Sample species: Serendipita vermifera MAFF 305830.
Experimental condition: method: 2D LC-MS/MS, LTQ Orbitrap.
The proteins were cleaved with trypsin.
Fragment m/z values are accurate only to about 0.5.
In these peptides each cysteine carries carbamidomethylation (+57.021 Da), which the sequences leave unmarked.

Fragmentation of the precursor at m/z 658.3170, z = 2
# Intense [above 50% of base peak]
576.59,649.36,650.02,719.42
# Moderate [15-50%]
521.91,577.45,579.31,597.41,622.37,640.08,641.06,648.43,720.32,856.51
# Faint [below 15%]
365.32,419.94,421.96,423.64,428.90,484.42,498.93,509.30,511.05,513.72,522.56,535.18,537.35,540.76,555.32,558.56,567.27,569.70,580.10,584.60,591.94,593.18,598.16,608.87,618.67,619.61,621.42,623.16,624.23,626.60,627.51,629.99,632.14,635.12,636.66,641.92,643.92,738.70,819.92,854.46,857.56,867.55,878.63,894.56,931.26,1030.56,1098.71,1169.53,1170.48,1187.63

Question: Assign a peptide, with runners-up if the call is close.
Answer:
- GTDGEHPSIGFAK (prob. 0.99)

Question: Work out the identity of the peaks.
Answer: 365.32 is y3, 428.90 is y8^2+, 521.91 is y10^2+, 535.18 is y5, 579.31 is y11^2+ or b6-H2O, 597.41 is b6, 622.37 is y6, 629.99 is y12^2+, 649.36 is precursor-H2O^2+, 719.42 is y7, 720.32 is y7 iso1, 856.51 is y8, 857.56 is y8 iso1, 894.56 is b9, 1098.71 is b11, 1169.53 is b12, 1170.48 is b12 iso1

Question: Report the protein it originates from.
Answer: Peptidase A1 domain-containing protein (M408DRAFT_73127, A0A0C2XAH9), residues 366 to 378.